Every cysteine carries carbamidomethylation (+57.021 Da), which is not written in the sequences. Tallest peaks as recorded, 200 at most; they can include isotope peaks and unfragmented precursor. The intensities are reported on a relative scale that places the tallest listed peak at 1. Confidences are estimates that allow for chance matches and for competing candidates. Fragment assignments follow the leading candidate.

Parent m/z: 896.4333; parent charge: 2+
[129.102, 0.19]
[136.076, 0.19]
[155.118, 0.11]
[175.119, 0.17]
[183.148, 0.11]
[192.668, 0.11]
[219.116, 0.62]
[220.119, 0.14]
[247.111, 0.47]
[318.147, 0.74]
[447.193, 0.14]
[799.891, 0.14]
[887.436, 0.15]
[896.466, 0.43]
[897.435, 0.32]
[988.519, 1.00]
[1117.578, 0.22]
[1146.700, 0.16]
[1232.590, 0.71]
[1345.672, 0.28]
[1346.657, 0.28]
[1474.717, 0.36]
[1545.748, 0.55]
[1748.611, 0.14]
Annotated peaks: 175.119 [y1]; 219.116 [a2]; 220.119 [a2 13C]; 247.111 [b2]; 318.147 [b3]; 447.193 [b4]; 988.519 [y8]; 1232.590 [y10]; 1345.672 [y11]; 1474.717 [y12]; 1545.748 [y13]
Ranked matches:
1) M(ox)VAELDEPVEQNFVR | very strong
PTMs: oxidation on M1 | Molecular formula: C77H122N20O27S | Monoisotopic mass: 1790.8509 Da | Precursor mass error: +0.6 ppm | Bonds covered: 6 of 14 | Residues whose order the peaks leave open: M1-V2, D6-E7, P8-V14

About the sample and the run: Sampled organism(s): Arabidopsis thaliana. Recorded for this sample: material: seedlings; time: 14 days; extract: anti-GFP co-immunoprecipitate. Proteolytic enzyme: trypsin. Acquisition instrument: Q Exactive. Charge deconvolution was applied to those fragments whose charge was readable.